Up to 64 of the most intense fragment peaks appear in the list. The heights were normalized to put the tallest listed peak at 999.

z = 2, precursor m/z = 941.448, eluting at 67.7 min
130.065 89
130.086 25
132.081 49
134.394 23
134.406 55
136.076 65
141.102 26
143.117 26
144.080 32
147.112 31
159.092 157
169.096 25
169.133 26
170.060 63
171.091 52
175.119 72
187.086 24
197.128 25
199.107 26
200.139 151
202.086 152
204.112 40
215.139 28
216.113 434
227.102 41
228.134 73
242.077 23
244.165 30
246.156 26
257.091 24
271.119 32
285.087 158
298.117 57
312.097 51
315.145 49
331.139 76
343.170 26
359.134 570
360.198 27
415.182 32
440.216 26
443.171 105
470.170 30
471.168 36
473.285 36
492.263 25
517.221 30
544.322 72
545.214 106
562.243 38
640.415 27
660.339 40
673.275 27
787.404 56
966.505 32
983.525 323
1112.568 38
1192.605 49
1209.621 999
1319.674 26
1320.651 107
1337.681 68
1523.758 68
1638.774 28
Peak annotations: 159.09 imm(W) | 169.13 int(PV-CO) | 175.12 y1 | 197.13 int(PV) | 199.11 int(PE-CO) | 200.14 int(LN-CO) | 216.11 a1 | 227.10 int(PE) | 228.13 int(LN) | 246.16 y2 | 315.15 int(WQ) | 331.14 a2 | 343.17 y3-NH3 | 359.13 b2 | 360.20 y3 | 440.22 int(EPVN) | 473.29 y4 | 492.26 y9 2+ | 517.22 a3 | 544.32 y5 | 545.21 b3 | 660.34 y12-H2O 2+ | 673.28 b4 | 787.40 y7 | 966.51 y9-NH3 | 983.53 y9 | 1112.57 y10 | 1209.62 y11 | 1319.67 y12-H2O | 1320.65 y12-NH3 | 1337.68 y12 | 1523.76 y13 | 1638.77 y14
Peptide: (+57.02)-WDWQPEPVNEALNAR
Reliability: likely
Next best: WD(+57.02)WQPEPVNEALNAR, unlikely
Too few site-determining ions to place the modification firmly.
Protein: Polyribonucleotide nucleotidyltransferase (pnp, Q8X9M3)
Protein's organism: Escherichia coli
Observed mass: 1880.881 Da

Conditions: The biological source of the sample is Escherichia coli. Digestion enzyme: trypsin. Fragmentation by HCD; spectra measured on Q Exactive.